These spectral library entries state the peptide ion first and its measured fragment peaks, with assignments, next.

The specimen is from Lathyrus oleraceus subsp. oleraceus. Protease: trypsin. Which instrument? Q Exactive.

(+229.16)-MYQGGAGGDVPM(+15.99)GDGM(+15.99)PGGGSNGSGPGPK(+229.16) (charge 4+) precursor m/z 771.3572
155.082 / 10 [internal-PG], 181.097 / 8, 230.077 / 9 [internal-GGD],
230.170 / 75 [cleaved tag], 245.096 / 7 [internal-PM(+15.99)], 253.248 / 89,
255.254 / 81, 257.263 / 59, 259.268 / 52,
361.211 / 19 [b1], 376.275 / 29 [y1], 377.240 / 13,
383.691 / 8, 417.145 / 11 [internal-PM(+15.99)GD], 421.228 / 8,
473.329 / 73 [y2], 493.205 / 11, 524.275 / 20 [b2],
530.351 / 47 [y3], 541.302 / 7, 557.203 / 9,
593.317 / 7, 610.340 / 7, 627.403 / 53 [y4],
637.305 / 7, 652.332 / 16 [b3], 654.332 / 11,
665.409 / 12, 684.423 / 23 [y5], 709.353 / 13 [b4],
709.409 / 46, 753.399 / 27, 766.374 / 30 [b5],
809.418 / 8 [a6], 828.478 / 7 [y7], 837.415 / 12 [b6],
1066.483 / 100 [b9], 1137.561 / 7 [a10], 1165.545 / 10 [b10],
1496.823 / 7
Probability correct: 0.95

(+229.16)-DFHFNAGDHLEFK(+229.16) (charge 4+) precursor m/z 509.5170
110.072 / 100 [imm. H], 120.081 / 37 [imm. F], 175.119 / 3,
215.139 / 3, 225.098 / 3 [internal-DH-CO], 230.170 / 26 [cleaved tag],
236.066 / 3, 253.094 / 3 [internal-DH], 253.248 / 50,
255.251 / 40, 257.259 / 18, 259.266 / 12,
262.119 / 4 [internal-FN], 273.212 / 6, 285.135 / 3 [internal-FH],
292.104 / 3, 310.115 / 4 [internal-GDH], 345.197 / 48 [b1],
353.157 / 3, 376.275 / 27 [y1], 445.304 / 3,
464.270 / 24 [a2], 492.265 / 40 [b2], 523.344 / 32 [y2],
601.329 / 48 [a3], 629.324 / 52 [b3], 634.376 / 9 [y3-H2O],
642.265 / 3, 652.386 / 27 [y3], 748.406 / 3,
765.470 / 11 [y4], 776.391 / 12 [b4], 845.414 / 3,
862.442 / 6 [a5], 890.439 / 25 [b5], 961.471 / 10 [b6],
1017.578 / 4, 1018.499 / 3 [b7], 1116.495 / 6 [b8-NH3],
1133.519 / 29 [b8]
Probability correct: 0.99